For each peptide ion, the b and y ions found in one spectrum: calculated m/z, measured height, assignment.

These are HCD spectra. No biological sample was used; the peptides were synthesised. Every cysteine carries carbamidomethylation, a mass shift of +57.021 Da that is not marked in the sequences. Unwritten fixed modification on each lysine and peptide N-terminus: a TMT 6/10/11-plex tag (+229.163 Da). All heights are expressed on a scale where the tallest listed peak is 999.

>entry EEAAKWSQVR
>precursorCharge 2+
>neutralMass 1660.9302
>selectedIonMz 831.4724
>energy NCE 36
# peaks
175.12 : 999 (y1)
274.19 : 110 (y2)
359.21 : 380 (b1)
488.26 : 430 (b2)
489.28 : 200 (y4)
494.30 : 150 (b5++)
559.29 : 220 (b3)
587.85 : 330 (y8++)
630.33 : 200 (b4)
630.85 : 230 (b7++)
652.37 : 330 (y9++)
675.36 : 260 (y5)
694.88 : 330 (b8++)
744.42 : 470 (b9++)
987.59 : 210 (b5)
1103.65 : 230 (y7)
1174.69 : 380 (y8)
1303.73 : 330 (y9)
1388.76 : 140 (b8)
1487.83 : 470 (b9)

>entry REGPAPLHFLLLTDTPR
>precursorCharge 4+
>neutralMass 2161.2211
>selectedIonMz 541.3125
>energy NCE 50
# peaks
175.12 : 250 (y1)
193.64 : 20 (b1++)
258.16 : 20 (b2++)
272.17 : 150 (y2)
286.67 : 120 (b3++)
335.20 : 100 (b4++)
363.21 : 50 (b8+++)
370.72 : 450 (b5++)
373.22 : 260 (y3)
386.27 : 40 (b1)
419.24 : 999 (b6++)
475.78 : 869 (b7++)
488.25 : 50 (y4)
515.31 : 20 (b2)
544.31 : 210 (b8++)
589.29 : 110 (y5)
617.85 : 20 (b9++)
669.39 : 40 (b4)
702.38 : 120 (y6)
740.43 : 220 (b5)
815.46 : 90 (y7)
837.48 : 60 (b6)
928.55 : 40 (y8)
950.56 : 220 (b7)

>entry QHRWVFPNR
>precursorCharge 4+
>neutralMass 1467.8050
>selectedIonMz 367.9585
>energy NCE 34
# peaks
120.08 : 889 (imm(F))
175.12 : 260 (y1)
193.61 : 90 (y3++)
217.80 : 20 (b3+++)
248.15 : 10 (b2++)
267.15 : 10 (y4++)
279.83 : 160 (b4+++)
289.16 : 170 (y2)
312.85 : 10 (b5+++)
326.20 : 809 (b3++)
358.23 : 50 (b1)
386.21 : 999 (y3)
419.24 : 569 (b4++)
468.77 : 450 (b5++)
495.29 : 30 (b2)
533.28 : 50 (y4)
542.31 : 30 (b6++)

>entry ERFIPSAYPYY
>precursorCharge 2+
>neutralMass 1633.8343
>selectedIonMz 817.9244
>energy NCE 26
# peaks
182.08 : 20 (y1)
345.14 : 100 (y2)
359.21 : 10 (b1)
436.76 : 10 (b5++)
442.20 : 659 (y3)
480.28 : 20 (b6++)
515.31 : 20 (b2)
515.80 : 100 (b7++)
597.33 : 579 (b8++)
605.26 : 110 (y4)
645.86 : 340 (b9++)
662.38 : 20 (b3)
727.39 : 529 (b10++)
775.47 : 140 (b4)
860.38 : 90 (y7)
959.55 : 30 (b6)
1030.59 : 200 (b7)
1193.65 : 999 (b8)
1276.64 : 10 (y10)
1453.77 : 10 (b10)

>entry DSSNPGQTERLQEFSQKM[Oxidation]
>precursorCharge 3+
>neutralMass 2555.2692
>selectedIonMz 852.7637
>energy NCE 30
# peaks
345.20 : 500 (b1)
519.26 : 166 (b3)
633.30 : 666 (b4)
651.32 : 166 (b10++)
770.90 : 166 (y10++)
821.43 : 999 (y11++)
836.41 : 333 (b13++)

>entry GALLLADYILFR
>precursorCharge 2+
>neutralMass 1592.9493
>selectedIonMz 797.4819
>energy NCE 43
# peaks
175.12 : 899 (y1)
287.19 : 450 (b1)
322.19 : 160 (y2)
358.23 : 759 (b2)
435.27 : 80 (y3)
471.31 : 889 (b3)
548.36 : 40 (y4)
584.40 : 999 (b4)
697.48 : 370 (b5)
711.42 : 989 (y5)
768.52 : 180 (b6)
826.45 : 60 (y6)
883.55 : 959 (b7)
897.48 : 130 (y7)
1010.57 : 150 (y8)
1046.61 : 180 (b8)
1123.65 : 80 (y9)
1236.74 : 50 (y10)

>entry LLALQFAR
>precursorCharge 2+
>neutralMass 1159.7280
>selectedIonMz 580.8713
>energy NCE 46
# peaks
175.12 : 739 (y1)
246.16 : 110 (y2)
343.25 : 579 (b1)
393.22 : 90 (y3)
456.34 : 549 (b2)
521.28 : 50 (y4)
527.38 : 999 (b3)
634.37 : 50 (y5)
640.46 : 340 (b4)
705.40 : 90 (y6)
768.52 : 140 (b5)
818.49 : 120 (y7)

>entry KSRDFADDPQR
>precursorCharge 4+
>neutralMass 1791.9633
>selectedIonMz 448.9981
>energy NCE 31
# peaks
175.12 : 60 (y1)
200.62 : 10 (y3++)
315.87 : 90 (b4+++)
364.89 : 10 (b5+++)
388.57 : 20 (b6+++)
400.23 : 440 (y3)
426.91 : 170 (b7+++)
465.25 : 999 (b8+++)
515.26 : 30 (y4)
540.29 : 20 (b10+++)
630.28 : 20 (y5)
639.86 : 10 (b7++)
697.38 : 30 (b8++)
848.39 : 20 (y7)

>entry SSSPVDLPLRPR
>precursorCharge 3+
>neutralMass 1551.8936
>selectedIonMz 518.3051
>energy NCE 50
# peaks
175.12 : 240 (y1)
271.18 : 20 (y4++)
272.17 : 280 (y2)
317.20 : 190 (b1)
319.71 : 270 (y5++)
404.23 : 360 (b2)
428.27 : 20 (y3)
491.27 : 999 (b3)
541.36 : 40 (y4)
588.32 : 20 (b4)
638.41 : 120 (y5)
687.39 : 50 (b5)
751.49 : 40 (y6)
802.41 : 170 (b6)
866.52 : 20 (y7)

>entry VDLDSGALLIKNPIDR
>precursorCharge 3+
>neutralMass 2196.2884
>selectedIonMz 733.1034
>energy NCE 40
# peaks
175.12 : 999 (y1)
290.15 : 110 (y2)
329.24 : 240 (b1)
403.23 : 20 (y3)
444.27 : 609 (b2)
486.30 : 60 (y6++)
500.28 : 320 (y4)
542.84 : 80 (y7++)
557.35 : 120 (b3)
599.38 : 70 (y8++)
614.33 : 190 (y5)
655.92 : 60 (y9++)
672.38 : 480 (b4)
691.44 : 30 (y10++)
719.95 : 40 (y11++)
759.41 : 80 (b5)
763.47 : 260 (y12++)
792.49 : 120 (b11++)
816.43 : 390 (b6)
820.98 : 60 (y13++)
849.51 : 160 (b12++)
877.52 : 120 (y14++)
887.47 : 639 (b7)
898.04 : 10 (b13++)
935.04 : 100 (y15++)
954.58 : 70 (b14++)
971.58 : 180 (y6)
1000.55 : 370 (b8)
1012.10 : 140 (b15++)
1084.67 : 160 (y7)
1113.64 : 200 (b9)
1197.75 : 130 (y8)
1226.72 : 90 (b10)
1310.84 : 60 (y9)
1381.87 : 20 (y10)
1438.89 : 40 (y11)
1525.93 : 50 (y12)
1640.95 : 50 (y13)
1869.06 : 20 (y15)